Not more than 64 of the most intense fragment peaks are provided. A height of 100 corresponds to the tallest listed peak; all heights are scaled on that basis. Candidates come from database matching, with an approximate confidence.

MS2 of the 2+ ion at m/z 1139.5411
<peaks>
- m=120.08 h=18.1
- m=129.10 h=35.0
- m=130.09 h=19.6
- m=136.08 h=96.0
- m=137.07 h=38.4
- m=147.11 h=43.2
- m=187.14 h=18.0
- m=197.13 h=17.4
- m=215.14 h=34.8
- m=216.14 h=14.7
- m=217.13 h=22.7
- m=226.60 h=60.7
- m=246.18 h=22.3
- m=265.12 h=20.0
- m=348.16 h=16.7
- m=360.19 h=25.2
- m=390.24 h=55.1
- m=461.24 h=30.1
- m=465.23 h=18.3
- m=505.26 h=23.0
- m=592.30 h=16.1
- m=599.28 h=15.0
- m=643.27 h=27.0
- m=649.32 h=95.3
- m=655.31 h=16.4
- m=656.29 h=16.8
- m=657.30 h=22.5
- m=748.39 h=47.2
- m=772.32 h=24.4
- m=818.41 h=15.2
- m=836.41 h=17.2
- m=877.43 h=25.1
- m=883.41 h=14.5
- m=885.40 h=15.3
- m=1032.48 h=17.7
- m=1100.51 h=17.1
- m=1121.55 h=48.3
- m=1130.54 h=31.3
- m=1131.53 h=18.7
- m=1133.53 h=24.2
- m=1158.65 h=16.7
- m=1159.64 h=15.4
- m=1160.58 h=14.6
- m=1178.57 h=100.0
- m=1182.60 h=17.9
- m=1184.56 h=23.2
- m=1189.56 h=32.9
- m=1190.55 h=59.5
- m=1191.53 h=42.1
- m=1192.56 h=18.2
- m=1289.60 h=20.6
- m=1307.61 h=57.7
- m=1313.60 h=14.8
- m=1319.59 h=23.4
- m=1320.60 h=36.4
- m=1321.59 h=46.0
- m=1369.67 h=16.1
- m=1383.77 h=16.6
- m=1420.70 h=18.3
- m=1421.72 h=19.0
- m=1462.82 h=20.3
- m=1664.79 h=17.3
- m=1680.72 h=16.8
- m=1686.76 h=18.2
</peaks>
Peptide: LTYTLDEIEGPFEVGSDGSVK + a sodium ion in place of a proton (+21.982 Da) (site open)
Estimated confidence: very likely, 90%
Explained peaks:
1178.57,y12
136.08,Imm-Y
649.32,y7
1307.61,y13
390.24,y4
1121.55,y11
748.39,y8
147.11,y1
129.10,y1-H2O
215.14,b2
1130.54,precursor-H2O^2+
461.24,b4-H2O
360.19,b3-H2O
877.43,y9
505.26,y5
246.18,y2
1289.60,y13-H2O
265.12,int TY
130.09,y1-NH3
1420.70,y14
1686.76,b15
120.08,Imm-F
187.14,a2
1032.48,y19^2+
197.13,b2-H2O
1100.51,b9
592.30,y6
1160.58,y12-H2O

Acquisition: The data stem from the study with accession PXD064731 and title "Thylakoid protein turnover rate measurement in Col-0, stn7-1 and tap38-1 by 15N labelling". Taxonomy: Arabidopsis thaliana. Protease for the digest: trypsin. Mass spectrometer: Orbitrap Exploris 240. Fragmentation method: HCD.